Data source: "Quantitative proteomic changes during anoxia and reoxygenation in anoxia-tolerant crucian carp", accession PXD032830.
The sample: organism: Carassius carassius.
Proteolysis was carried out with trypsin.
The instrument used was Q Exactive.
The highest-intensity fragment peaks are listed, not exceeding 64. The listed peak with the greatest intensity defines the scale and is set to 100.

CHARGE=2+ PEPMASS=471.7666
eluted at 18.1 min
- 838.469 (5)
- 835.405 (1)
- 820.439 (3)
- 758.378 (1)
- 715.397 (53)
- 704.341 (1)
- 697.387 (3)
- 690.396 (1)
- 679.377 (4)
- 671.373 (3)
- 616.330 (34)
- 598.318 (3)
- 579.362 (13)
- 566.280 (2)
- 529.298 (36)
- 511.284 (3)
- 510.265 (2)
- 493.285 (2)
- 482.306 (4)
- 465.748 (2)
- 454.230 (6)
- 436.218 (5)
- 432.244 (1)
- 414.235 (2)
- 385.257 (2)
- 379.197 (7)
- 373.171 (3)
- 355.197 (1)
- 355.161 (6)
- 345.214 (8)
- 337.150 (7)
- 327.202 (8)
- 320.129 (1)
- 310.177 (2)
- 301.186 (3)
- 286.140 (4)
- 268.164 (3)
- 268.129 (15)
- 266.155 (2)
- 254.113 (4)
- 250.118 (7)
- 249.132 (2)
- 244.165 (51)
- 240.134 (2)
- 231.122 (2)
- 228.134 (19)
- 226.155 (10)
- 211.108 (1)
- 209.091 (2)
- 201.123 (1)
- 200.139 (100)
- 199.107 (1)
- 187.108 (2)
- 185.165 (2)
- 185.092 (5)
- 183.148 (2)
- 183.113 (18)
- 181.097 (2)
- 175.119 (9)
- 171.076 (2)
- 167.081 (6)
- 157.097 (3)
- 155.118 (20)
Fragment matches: y2 244.165; y3 345.214; y4 432.244; y5 529.298; y6 616.330; y7 715.397; b2 228.134; b3 327.202; b4 414.235; b5 511.284; b6 598.318; y2-18 226.155; y7-18 697.387; b2-17 211.108; b3-17 310.177; a2 200.139; internal SP-28 157.097; internal SP-18 167.081; internal TP-18 181.097; internal SP 185.092; internal VS 187.108; internal TP 199.107; internal PST-18 268.129; internal PST 286.140; internal SPST 373.171
Suggested sequence: NIVSPSTPK
P(correct): 99%
Formula: C41H71N11O14; Backbone bonds with an ion: 6 of 8; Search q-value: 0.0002; Order not shown by the fragments: N1-I2, P8-K9